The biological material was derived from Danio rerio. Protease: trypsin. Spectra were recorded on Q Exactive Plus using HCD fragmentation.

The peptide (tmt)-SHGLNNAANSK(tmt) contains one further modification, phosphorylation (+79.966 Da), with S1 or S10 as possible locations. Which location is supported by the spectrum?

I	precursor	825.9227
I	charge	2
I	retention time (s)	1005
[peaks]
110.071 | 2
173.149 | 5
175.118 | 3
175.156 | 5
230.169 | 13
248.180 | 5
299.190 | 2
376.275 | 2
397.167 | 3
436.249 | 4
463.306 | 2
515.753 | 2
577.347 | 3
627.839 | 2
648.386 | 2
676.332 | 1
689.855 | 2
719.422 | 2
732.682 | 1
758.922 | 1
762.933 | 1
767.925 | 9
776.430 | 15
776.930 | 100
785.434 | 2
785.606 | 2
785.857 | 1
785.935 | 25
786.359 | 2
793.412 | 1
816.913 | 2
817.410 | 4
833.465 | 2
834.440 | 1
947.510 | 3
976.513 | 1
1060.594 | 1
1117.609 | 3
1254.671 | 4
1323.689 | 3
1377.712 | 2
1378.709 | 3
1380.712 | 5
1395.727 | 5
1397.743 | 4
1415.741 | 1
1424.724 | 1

Site: S1. Peptide: (tmt)-S(ph)HGLNNAANSK(tmt). Ion(s) y7 at 947.510, y9 at 1117.609 and y10 at 1254.671: match for S1, no match for S10.

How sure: very high, 99%
Ions assigned: {"110.07": "imm(H)", "230.17": "intact tag", "376.28": "y1", "397.17": "b1", "436.25": "b2-H3PO4", "463.31": "y2", "577.35": "y3", "627.84": "y10++", "648.39": "y4", "719.42": "y5", "776.93": "parent-H3PO4++", "816.91": "parent-H2O++", "817.41": "parent-NH3++", "833.47": "y6", "834.44": "b6-H3PO4", "947.51": "y7", "976.51": "b8-H3PO4", "1060.59": "y8", "1117.61": "y9", "1254.67": "y10"}